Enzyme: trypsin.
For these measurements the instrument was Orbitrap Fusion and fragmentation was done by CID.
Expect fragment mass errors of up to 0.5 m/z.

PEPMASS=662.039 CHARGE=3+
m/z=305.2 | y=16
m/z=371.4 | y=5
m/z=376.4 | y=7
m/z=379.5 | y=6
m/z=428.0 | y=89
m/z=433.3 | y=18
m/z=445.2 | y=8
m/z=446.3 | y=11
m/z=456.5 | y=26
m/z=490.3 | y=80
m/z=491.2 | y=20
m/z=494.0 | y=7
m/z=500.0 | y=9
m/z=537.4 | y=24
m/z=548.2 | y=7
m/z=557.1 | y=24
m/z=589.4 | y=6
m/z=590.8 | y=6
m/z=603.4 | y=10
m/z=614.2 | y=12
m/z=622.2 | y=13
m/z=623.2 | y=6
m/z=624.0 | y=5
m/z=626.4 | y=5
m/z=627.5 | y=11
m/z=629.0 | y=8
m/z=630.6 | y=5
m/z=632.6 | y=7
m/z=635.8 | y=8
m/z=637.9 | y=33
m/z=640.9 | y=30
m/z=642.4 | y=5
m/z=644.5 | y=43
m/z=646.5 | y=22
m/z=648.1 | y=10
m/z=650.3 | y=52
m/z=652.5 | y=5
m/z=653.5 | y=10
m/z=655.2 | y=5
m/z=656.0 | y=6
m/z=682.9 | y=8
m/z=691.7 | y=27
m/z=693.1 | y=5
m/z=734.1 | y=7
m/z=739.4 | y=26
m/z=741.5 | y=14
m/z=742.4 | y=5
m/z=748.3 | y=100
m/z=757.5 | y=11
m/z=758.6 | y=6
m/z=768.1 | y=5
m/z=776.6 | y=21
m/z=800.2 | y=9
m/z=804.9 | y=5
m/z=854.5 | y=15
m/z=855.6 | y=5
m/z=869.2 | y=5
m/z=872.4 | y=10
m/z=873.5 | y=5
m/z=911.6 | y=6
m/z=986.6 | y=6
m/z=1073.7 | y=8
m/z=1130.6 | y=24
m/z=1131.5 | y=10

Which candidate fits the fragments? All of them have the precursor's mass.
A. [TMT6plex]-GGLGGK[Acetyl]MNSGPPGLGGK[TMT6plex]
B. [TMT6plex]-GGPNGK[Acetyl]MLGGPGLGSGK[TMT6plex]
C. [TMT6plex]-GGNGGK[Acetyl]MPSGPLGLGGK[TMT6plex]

The answer is [TMT6plex]-GGLGGK[Acetyl]MNSGPPGLGGK[TMT6plex], option A. Match counts for b and y ions: 26 for A, 5 for B and 12 for C.

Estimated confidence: 99%
What each peak is:
mz,ion
371.4,b6 2+
376.4,y1
428.0,y7 2+
433.3,y2
456.5,y8 2+
490.3,y3
491.2,y3 M+1
494.0,b8 2+
500.0,y9 2+
537.4,b9 2+
557.1,y10 2+ or b10-H2O 2+
603.4,y4
614.2,b11 2+
622.2,y11 2+
642.4,y5-H2O
691.7,b13 2+
741.5,b6
742.4,b6 M+1
748.3,b14 2+
757.5,y6
758.6,y6 M+1
776.6,b15 2+
804.9,b16 2+
854.5,y7 or b7-H2O
872.4,b7
873.5,b7 M+1
911.6,y8
986.6,b8
1130.6,b10
1131.5,b10 M+1